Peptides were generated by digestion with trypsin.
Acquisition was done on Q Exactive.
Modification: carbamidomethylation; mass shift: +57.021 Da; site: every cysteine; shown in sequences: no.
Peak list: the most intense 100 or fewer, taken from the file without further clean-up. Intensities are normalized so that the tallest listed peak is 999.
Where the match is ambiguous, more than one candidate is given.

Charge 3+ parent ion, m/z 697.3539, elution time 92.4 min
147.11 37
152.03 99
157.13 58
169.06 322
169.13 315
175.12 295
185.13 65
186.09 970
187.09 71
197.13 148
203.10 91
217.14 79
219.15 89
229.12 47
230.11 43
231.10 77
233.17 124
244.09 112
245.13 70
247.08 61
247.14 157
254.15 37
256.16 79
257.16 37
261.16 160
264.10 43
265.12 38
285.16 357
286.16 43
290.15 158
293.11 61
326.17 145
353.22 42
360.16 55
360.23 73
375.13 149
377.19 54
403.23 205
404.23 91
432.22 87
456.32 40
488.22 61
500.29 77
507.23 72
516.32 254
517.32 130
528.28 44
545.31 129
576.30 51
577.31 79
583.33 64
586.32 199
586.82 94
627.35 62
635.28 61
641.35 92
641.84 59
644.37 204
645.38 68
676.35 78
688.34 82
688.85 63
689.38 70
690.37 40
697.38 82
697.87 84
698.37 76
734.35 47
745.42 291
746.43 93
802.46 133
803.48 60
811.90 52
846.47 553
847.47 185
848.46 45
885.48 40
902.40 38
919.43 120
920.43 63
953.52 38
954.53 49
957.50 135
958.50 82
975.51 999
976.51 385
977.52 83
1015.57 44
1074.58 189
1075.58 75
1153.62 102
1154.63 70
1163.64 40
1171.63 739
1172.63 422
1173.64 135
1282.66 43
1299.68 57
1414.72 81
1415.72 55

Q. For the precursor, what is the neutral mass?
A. The neutral mass is 2089.040 Da, from (m/z − 1.00728) × 3.

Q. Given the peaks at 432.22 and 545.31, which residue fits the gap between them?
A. A difference of 113.09 is observed; it matches leucine or isoleucine (L/I), residue mass 113.08.

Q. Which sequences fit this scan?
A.
#1 GQVFLMDQPVETTQLLDR	99%

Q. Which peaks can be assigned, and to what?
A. y8 at 975.51, b2 at 186.09, y10 at 1171.63, y7 at 846.47, y10 M+1 at 1172.63, y8 M+1 at 976.51, b3 at 285.16, b2-NH3 at 169.06, int(PV-CO) at 169.13, y1 at 175.12, y6 at 745.42, y4 at 516.32, y3 at 403.23, y5 at 644.37, y10++ at 586.32, y9 at 1074.58, y7 M+1 at 847.47, int(FL) at 261.16, y2 at 290.15, int(VF) at 247.14, int(MDQ) at 375.13, int(PV) at 197.13, int(PVE) at 326.17, y8-H2O at 957.50, y10 M+2 at 1173.64, a5 at 517.32, b5 at 545.31, int(FL-CO) at 233.17, b8 at 919.43, int(DQ) at 244.09, y10-H2O at 1153.62, y10++ M+1 at 586.82, y6 M+1 at 746.43, y11-H2O++ at 641.35, int(TT) at 203.10, a4 at 404.23, int(VF-CO) at 219.15, b4 at 432.22, y8 M+2 at 977.52, y8-H2O M+1 at 958.50, y12 at 1414.72, y10-H2O++ at 577.31, int(LM-CO) at 217.14, b6 at 676.35, int(ET) at 231.10, y9 M+1 at 1075.58, int(VFL) at 360.23, int(FLMD) at 507.23, b2 M+1 at 187.09, y10-H2O M+1 at 1154.63, int(LM) at 245.13, y5 M+1 at 645.38, b8 M+1 at 920.43, y5-NH3 at 627.35, int(MD) at 247.08, int(LMDQ) at 488.22, y11-H2O++ M+1 at 641.84, y11 at 1299.68, int(LMD) at 360.16, y12 M+1 at 1415.72, int(VE) at 229.12, b5-NH3 at 528.28, b3 M+1 at 286.16, int(TQ) at 230.11, y11-NH3 at 1282.66, b8-NH3 at 902.40, a3 at 257.16

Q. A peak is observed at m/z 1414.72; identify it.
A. The peak at m/z 1414.72 is y12: the last 12 residues (DQPVETTQLLDR), charge 1+.

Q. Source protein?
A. Biopolymer transporter ExbD (F7D13_03145, A0ABX6EEN2, Methylocystis rosea), residues 82 to 99 (shared; other genes: 1).

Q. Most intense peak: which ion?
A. m/z 975.51 is assigned as y8, that is, the last 8 residues (ETTQLLDR), charge 1+.